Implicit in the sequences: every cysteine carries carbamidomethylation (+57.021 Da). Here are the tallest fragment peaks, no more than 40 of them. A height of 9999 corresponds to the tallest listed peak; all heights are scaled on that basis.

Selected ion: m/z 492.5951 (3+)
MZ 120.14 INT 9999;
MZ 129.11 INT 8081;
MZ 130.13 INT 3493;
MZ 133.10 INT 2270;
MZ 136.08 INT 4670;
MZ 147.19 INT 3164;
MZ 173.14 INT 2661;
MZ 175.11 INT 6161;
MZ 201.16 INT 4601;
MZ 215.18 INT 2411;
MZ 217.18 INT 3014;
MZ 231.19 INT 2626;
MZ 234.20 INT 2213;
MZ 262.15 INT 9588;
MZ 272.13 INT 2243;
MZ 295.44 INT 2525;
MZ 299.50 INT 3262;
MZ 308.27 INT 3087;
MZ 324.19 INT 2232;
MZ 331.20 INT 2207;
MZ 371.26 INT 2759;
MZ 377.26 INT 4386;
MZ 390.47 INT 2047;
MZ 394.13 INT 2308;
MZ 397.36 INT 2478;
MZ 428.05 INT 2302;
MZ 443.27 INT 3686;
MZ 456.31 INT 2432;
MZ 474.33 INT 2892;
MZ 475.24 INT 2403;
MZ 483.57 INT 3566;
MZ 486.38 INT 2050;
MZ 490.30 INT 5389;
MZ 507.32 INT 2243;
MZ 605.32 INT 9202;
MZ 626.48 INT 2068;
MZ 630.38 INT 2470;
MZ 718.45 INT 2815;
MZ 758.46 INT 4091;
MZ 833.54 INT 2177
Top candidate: KKDGTLDLDLDSR (prob. 99%)
Modified residues: none; Chemical formula: C61H106N18O24; Calculated mass: 1474.7627 Da; Bond coverage: 8 of 12; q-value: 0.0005; From protein: Anthranilate synthase component 1 (trpE, Q44695); Residues: 336-348; Precursor neutral mass: 1474.763 Da; Stretches of unproven order: D3-L6
Marked peaks:
b2²⁺ 129.11
y1 175.11
b4²⁺ or b6³⁺ 215.18
y2 262.15
y3 377.26
y4 490.30
y5 605.32
y6 718.45
b7 758.46
y7 833.54

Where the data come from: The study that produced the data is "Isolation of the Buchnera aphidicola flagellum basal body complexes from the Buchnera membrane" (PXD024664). The sample analysed here came from Buchnera aphidicola str. APS (Acyrthosiphon pisum). Sample conditions: strain: APS (symbiont of Acyrthosiphon pisum); material: Buchnera cells isolated from pea aphids; host: Acyrthosiphon pisum line LSR1, 4th instar. Cleaved with trypsin. The spectra were recorded on Orbitrap Fusion. Low-resolution MS/MS; allow 0.5 m/z on fragment masses.